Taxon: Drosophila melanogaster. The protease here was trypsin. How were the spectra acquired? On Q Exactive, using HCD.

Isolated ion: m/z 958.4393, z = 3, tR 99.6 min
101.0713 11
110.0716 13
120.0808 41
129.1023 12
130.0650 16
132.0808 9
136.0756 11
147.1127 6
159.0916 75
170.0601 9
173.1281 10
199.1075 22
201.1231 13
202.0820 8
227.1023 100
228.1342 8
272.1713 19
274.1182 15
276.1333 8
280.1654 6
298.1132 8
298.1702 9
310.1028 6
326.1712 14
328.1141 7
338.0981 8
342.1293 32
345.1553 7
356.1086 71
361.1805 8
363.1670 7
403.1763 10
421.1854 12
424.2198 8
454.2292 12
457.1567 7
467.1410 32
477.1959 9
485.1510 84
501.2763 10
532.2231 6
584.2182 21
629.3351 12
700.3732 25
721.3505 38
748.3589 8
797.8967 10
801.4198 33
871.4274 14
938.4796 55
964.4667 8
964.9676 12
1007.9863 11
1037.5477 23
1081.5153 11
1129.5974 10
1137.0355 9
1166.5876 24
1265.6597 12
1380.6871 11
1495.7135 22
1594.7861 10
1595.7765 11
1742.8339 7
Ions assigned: 272.17: y2 +PR | 501.28: y4 +TQ | 629.34: y5 +Q | 700.37: y6 +A | 801.42: y7 +T | 938.48: y8 +H | 1037.55: y9 +V | 1166.59: y10 +E | 1265.66: y11 +V | 1380.69: y12 +D | 1495.71: y13 +D | 748.36: y13++ | 1594.79: y14 +V | 797.90: y14++ | 871.43: y15++ +F | 964.47: y16++ +W | 1007.99: y17++ +S | 1081.52: y18++ +F | 356.11: b3 +(+27.99)-DDP | 485.15: b4 +E | 584.22: b5 +V | 1137.04: y19-NH3++ | 338.10: b3-H2O | 467.14: b4-H2O | 328.11: a3 | 457.16: a4 | 199.11: PE-CO internal | 227.10: PE internal | 228.13: VQ internal | 274.12: SW internal | 276.13: QF internal | 326.17: PEV internal | 342.13: DPE internal | 345.16: QFS-H2O internal | 363.17: QFS internal | 403.18: FSW-H2O internal | 421.19: FSW internal | 454.23: PEVQ internal | 477.20: FVDD internal | 101.07: immonium Q | 110.07: immonium H | 120.08: immonium F | 159.09: immonium W | 964.97: y16++ 13C | 1595.78: y14 13C
Top candidate: (+27.99)-DDPEVQFSWFVDDVEVHTAQTQPR (very likely, 85%)
Modified residues: formylation on the N-terminus; Calculated monoisotopic mass: 2872.2940 Da; Precursor error: +0.7 ppm; Cleavages seen: 19 of 23; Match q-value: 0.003; Order not shown by the fragments: D1-P3, T21-Q22, P23-R24